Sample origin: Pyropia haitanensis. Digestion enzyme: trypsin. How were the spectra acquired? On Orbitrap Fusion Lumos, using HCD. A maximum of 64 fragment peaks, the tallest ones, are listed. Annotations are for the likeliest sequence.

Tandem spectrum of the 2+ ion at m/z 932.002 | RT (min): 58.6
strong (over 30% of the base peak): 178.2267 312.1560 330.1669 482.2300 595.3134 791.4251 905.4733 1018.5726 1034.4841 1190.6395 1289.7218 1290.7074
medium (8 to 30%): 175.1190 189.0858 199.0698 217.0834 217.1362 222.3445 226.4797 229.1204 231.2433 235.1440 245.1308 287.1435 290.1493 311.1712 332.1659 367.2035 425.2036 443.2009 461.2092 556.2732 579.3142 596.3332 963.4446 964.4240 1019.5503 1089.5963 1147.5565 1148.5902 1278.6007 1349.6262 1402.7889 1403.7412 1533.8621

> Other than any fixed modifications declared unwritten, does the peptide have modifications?
Nope.

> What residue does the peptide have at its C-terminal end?
Lysine (K).

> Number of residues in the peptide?
Its length is 17 residues.

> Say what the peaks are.
189.0858 (a2), 199.0698 (b2-H2O), 217.0834 (b2), 217.1362 (LM-CO internal), 245.1308 (LM internal), 311.1712 (NPV internal), 312.1560 (b3-H2O), 330.1669 (b3), 332.1659 (SLM internal), 425.2036 (y3), 443.2009 (b4-H2O), 461.2092 (b4), 482.2300 (y4), 556.2732 (b5-H2O), 595.3134 (y5), 791.4251 (y7), 905.4733 (y8), 1018.5726 (y9), 1089.5963 (y10), 1190.6395 (y11), 1289.7218 (y12), 1402.7889 (y13), 1533.8621 (y14)

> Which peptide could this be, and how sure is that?
ESLMLVTALNPVIGYDK (99%)
Probable second peptide in the scan: YVSYAMIAGDSSVLDDR (2+, m/z 931.44): 175.1190 (y1), 290.1493 (y2), 963.4446 (y9), 1034.4841 (y10), 1147.5565 (y11), 1278.6007 (y12)